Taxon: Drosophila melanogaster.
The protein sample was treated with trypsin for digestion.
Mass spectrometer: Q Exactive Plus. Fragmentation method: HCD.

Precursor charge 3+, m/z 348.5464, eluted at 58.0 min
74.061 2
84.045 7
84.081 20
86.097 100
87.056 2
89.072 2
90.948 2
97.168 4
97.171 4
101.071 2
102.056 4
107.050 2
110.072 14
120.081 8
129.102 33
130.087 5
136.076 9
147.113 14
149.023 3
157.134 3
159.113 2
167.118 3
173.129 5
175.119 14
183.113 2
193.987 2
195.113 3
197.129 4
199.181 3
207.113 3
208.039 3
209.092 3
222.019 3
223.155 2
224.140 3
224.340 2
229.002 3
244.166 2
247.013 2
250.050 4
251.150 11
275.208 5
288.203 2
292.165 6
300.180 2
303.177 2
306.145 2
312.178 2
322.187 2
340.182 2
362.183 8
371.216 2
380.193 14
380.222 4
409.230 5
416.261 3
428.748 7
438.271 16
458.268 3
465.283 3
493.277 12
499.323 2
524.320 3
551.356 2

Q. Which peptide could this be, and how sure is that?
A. HLEIIYKK
Certainty: 99%

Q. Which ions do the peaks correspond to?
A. y1++ = 74.06; E-H2O immonium = 84.05; K-NH3 immonium = 84.08; L/I immonium = 86.10; E immonium = 102.06; H immonium = 110.07; y1-H2O+ = 129.10; y1-NH3+ = 130.09; Y immonium = 136.08; y1+ = 147.11; a2+ = 223.16; b2+ = 251.15; y2+ = 275.21; internal-YK = 292.17; b3-H2O+ = 362.18; b3+ = 380.19; y3+ = 438.27; a4+ = 465.28; b4+ = 493.28; y4+ = 551.36

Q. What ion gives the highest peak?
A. The annotation at m/z 86.097 is L/I immonium, which stands for the immonium ion of leucine or isoleucine.